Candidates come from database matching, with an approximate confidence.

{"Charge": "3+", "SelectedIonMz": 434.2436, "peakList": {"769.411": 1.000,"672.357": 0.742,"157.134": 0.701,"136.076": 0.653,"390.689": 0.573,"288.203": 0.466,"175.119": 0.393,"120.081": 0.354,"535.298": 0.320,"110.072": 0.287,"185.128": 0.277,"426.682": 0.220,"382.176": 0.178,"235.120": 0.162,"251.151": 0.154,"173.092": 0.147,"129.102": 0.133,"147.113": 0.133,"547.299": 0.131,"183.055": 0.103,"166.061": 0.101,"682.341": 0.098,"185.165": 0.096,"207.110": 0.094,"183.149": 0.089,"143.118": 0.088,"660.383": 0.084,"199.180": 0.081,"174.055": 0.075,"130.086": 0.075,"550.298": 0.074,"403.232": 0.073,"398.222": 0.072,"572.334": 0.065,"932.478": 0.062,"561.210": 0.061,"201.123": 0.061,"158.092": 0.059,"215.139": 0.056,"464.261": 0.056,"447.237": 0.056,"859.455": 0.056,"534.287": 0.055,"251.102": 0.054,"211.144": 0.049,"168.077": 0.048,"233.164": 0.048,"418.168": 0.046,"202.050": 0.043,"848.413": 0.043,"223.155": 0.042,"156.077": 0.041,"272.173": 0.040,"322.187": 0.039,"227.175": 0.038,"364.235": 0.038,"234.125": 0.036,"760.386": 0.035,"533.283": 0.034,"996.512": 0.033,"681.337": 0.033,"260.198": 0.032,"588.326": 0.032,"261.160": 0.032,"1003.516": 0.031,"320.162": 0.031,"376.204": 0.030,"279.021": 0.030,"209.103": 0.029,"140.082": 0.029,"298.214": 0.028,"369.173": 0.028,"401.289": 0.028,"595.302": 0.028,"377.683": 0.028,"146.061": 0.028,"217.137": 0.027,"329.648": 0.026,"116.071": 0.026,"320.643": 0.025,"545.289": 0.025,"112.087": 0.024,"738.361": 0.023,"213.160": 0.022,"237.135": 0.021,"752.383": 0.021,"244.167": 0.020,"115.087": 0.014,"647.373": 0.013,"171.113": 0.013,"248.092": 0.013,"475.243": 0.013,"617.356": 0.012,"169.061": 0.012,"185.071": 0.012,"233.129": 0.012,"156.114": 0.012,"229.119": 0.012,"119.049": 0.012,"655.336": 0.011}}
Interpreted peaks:
769.411: y6
672.357: y5
157.134: a2
136.076: imm Y
175.119: y1
535.298: y4
110.072: imm H
185.128: b2
235.120: int PH
199.180: int LL-CO
932.478: y7
158.092: y1-NH3
464.261: y3
447.237: y3-NH3
227.175: int LL
1003.516: y8
209.103: int HA
298.214: b3
595.302: int PHAW(+3.99)V
112.087: imm R-NH3
752.383: y6-NH3
655.336: y5-NH3
ID: ALLAYPHAW(+3.99)VR, probability 0.85; else none of these, probability 0.15
Formula: C62H93N17O14; Monoisotopic mass: 1299.7088 Da; Precursor error: +0.1 ppm; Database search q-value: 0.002; Measured neutral mass: 1299.709 Da; Order not shown by the fragments: A1-L2, W9-V10

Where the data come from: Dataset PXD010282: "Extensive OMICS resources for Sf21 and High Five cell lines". The study's record names Spodoptera frugiperda and Trichoplusia ni. Sample details: strain: Sf21; material: cells; extract: tryptic peptides, high pH reversed-phase prefractionated; method: MaxQuant Andromeda peak list, HCD FTMS. Proteins were digested with trypsin. Note that fragments of known charge are reported as if singly charged.